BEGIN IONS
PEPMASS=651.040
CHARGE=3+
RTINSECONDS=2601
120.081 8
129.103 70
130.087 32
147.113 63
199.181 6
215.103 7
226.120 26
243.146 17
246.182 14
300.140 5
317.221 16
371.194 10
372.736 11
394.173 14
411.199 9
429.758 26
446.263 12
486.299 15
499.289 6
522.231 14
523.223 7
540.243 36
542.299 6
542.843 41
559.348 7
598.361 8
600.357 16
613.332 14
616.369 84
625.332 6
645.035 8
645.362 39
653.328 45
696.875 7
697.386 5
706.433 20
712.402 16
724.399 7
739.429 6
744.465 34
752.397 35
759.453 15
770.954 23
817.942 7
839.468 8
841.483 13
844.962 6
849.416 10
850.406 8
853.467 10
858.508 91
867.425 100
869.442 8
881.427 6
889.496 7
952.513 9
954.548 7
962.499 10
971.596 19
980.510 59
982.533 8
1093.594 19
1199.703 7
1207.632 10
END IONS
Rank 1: [Gln->pyro-Glu]-QGNKELVDLINKGIEAVK
Match probability: 99%
Monoisotopic mass: 1950.0786 Da | Bond coverage: 14 of 17 | Organism: Nitratidesulfovibrio vulgaris | Observed mass: 1950.098 Da
Fragment ions: 129.103 (y1-H2O), 130.087 (y1-NH3), 147.113 (y1), 215.103 (int. VD), 243.146 (int. NK), 246.182 (y2), 317.221 (y3), 371.194 (int. GIEA), 372.736 (y7^2+), 394.173 (b4-NH3), 411.199 (b4), 429.758 (y8^2+), 446.263 (y4), 486.299 (y9^2+), 522.231 (b5-H2O), 540.243 (b5), 542.843 (y10^2+), 559.348 (y5), 598.361 (y6-H2O), 600.357 (y11^2+), 616.369 (y6), 625.332 (a6), 645.035 (p-H2O^3+), 645.362 (p-NH3^3+), 653.328 (b6), 696.875 (b13^2+), 706.433 (y13^2+), 724.399 (a7), 744.465 (y7), 752.397 (b7), 770.954 (y14^2+), 817.942 (b15^2+), 841.483 (y8-NH3), 849.416 (b8-H2O), 853.467 (b16^2+), 858.508 (y8), 867.425 (b8), 952.513 (a9), 962.499 (b9-H2O), 971.596 (y9), 980.510 (b9), 1093.594 (b10), 1199.703 (y11), 1207.632 (b11)

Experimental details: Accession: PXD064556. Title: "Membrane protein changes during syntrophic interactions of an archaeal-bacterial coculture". The study covers Nitratidesulfovibrio vulgaris str. Hildenborough and Methanococcus maripaludis S2. Experimental condition: material: whole cells; medium: CCMA medium, anaerobic, 37 °C; time: stationary phase. The digestion used trypsin. Instrument: Orbitrap Exploris 480 (fragmentation by HCD).